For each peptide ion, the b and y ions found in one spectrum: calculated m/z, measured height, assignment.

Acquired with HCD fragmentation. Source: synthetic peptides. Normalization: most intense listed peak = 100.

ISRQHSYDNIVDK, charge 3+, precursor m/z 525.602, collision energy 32
147.11=24 (y1+)
201.12=1 (b2+)
262.14=39 (y2+)
311.67=23 (b5++)
355.19=28 (b6++)
357.22=3 (b3+)
361.21=16 (y3+)
436.72=5 (b7++)
474.29=3 (y4+)
477.23=1 (y8++)
494.24=23 (b8++)
545.76=3 (y9++)
551.26=100 (b9++)
588.34=10 (y5+)
607.80=35 (b10++)
622.34=19 (b5+)
657.33=4 (b11++)
687.84=3 (y11++)
703.36=18 (y6+)
709.37=5 (b6+)
714.85=9 (b12++)
731.36=26 (y12++)
866.43=15 (y7+)
872.44=2 (b7+)
953.46=14 (y8+)
987.46=3 (b8+)
1101.51=6 (b9+)
1214.59=1 (b10+)

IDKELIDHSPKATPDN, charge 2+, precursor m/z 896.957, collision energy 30
248.09=8 (y2+)
345.14=100 (y3+)
357.21=6 (b3+)
446.19=20 (y4+)
486.26=20 (b4+)
599.34=23 (b5+)
674.37=5 (b12++)
712.42=14 (b6+)
724.89=12 (b13++)
742.37=24 (y7+)
773.42=4 (b14++)
782.90=12 (y14++)
827.45=12 (b7+)
829.41=16 (y8+)
830.93=19 (b15++)
840.42=8 (y15++)
964.51=16 (b8+)
966.46=18 (y9+)
1051.54=18 (b9+)
1081.49=17 (y10+)
1194.57=9 (y11+)
1276.69=6 (b11+)
1307.66=8 (y12+)
1347.73=6 (b12+)
1448.77=16 (b13+)

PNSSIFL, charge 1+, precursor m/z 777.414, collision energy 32
212.10=76 (b2+)
279.17=18 (y2+)
299.14=100 (b3+)
386.17=88 (b4+)
499.25=27 (b5+)
646.32=7 (b6+)

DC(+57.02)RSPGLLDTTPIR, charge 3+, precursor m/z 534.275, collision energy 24
175.12=5 (y1+)
193.13=4 (y3++)
243.66=2 (y4++)
276.06=2 (b2+)
288.20=1 (y2+)
294.18=2 (y5++)
337.14=6 (b6++)
351.69=2 (y6++)
385.26=41 (y3+)
393.68=40 (b7++)
408.23=7 (y7++)
432.17=1 (b3+)
450.22=36 (b8++)
486.30=27 (y4+)
507.74=19 (b9++)
519.20=6 (b4+)
541.81=2 (y10++)
558.26=11 (b10++)
587.35=46 (y5+)
608.78=3 (b11++)
663.38=4 (y12++)
673.27=23 (b6+)
702.38=100 (y6+)
786.36=89 (b7+)
815.46=27 (y7+)
899.44=14 (b8+)
985.57=2 (y9+)
1014.47=6 (b9+)
1216.56=1 (b11+)

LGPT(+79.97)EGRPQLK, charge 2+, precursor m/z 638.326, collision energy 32
147.11=52 (y1+)
171.11=10 (b2+)
260.20=29 (y2+)
268.17=10 (b3+)
414.24=10 (y7++)
485.31=51 (y4+)
553.27=18 (y9++)
581.78=55 (y10++)
698.43=100 (y6+)
791.34=25 (b7+)
827.47=54 (y7+)

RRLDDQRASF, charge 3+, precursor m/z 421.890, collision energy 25
157.11=2 (b2++)
166.09=15 (y1+)
253.12=7 (y2+)
271.16=67 (b4++)
328.68=100 (b5++)
392.71=2 (b6++)
480.26=3 (y4+)
549.79=2 (b9++)
608.32=54 (y5+)
656.35=1 (b5+)
723.34=25 (y6+)
838.37=1 (y7+)

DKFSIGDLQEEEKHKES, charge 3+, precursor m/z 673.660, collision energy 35
106.05=8 (y1+)
244.13=100 (b2+)
250.63=2 (y4++)
314.67=5 (y5++)
363.19=66 (y3+)
379.20=3 (y6++)
382.18=8 (b7++)
391.20=79 (b3+)
438.73=2 (b8++)
443.72=3 (y7++)
478.23=20 (b4+)
500.25=66 (y4+)
508.24=5 (y8++)
567.28=3 (b10++)
572.27=8 (y9++)
591.31=11 (b5+)
628.34=23 (y5+)
628.81=20 (y10++)
648.34=8 (b6+)
686.32=8 (y11++)
714.83=41 (y12++)
757.38=15 (y6+)
763.36=46 (b7+)
771.38=34 (y13++)
814.89=38 (y14++)
876.45=11 (b8+)
886.43=18 (y7+)
888.43=34 (y15++)
1015.47=25 (y8+)
1143.53=8 (y9+)
1256.61=5 (y10+)

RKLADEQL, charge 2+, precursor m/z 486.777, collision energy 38
132.10=28 (y1+)
260.16=3 (y2+)
285.20=7 (b2+)
292.68=16 (b5++)
357.20=10 (b6++)
398.29=11 (b3+)
421.23=8 (b7++)
469.32=33 (b4+)
584.35=100 (b5+)
713.39=52 (b6+)
841.45=14 (b7+)

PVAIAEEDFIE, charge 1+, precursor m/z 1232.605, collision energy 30
197.13=28 (b2+)
268.17=100 (b3+)
381.25=42 (b4+)
452.29=26 (b5+)
581.33=19 (b6+)
710.37=13 (b7+)
825.40=45 (b8+)
972.47=16 (b9+)
1085.55=3 (b10+)

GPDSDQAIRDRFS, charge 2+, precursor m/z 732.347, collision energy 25
253.12=2 (y2+)
270.11=2 (b3+)
409.22=28 (y3+)
472.17=6 (b5+)
496.77=98 (y8++)
524.25=4 (y4+)
597.80=100 (y10++)
606.29=22 (b11++)
655.31=25 (y11++)
679.83=13 (b12++)
703.84=2 (y12++)
784.35=2 (b8+)
992.53=2 (y8+)
1055.48=16 (b10+)